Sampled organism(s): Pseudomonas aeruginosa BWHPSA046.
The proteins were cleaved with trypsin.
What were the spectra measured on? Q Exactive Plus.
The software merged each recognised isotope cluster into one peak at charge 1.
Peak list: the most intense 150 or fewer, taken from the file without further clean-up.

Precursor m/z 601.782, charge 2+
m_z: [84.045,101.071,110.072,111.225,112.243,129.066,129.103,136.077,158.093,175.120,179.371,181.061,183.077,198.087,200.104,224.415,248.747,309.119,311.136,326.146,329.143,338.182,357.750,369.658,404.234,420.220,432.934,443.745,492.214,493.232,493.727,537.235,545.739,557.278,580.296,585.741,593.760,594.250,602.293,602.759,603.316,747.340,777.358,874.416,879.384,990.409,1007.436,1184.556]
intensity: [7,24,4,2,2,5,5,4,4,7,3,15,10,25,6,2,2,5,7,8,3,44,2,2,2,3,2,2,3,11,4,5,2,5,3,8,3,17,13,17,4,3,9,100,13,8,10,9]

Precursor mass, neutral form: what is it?
1201.549 Da [(m/z − 1.00728) × 2].

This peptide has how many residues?
The peptide has 11 residues.

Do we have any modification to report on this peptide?
Negative.

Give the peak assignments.
175.120 y1 +R; 420.220 y4 +STG; 557.278 y5 +H; 777.358 y7 +GY; 874.416 y8 +P; 329.143 b3 +EAQ; 158.093 y1-NH3; 493.232 y9-NH3(2+); 183.077 b2-H2O; 311.136 b3-H2O; 326.146 internal-HST; 84.045 imm(E-H2O); 101.071 imm(Q); 110.072 imm(H); 136.077 imm(Y)

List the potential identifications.
* EAQPGYHSTGR (almost certain)

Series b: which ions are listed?
b3.

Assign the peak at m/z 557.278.
The ion y5 gives the peak at m/z 557.278; it corresponds to the last 5 residues (HSTGR), charge 1+.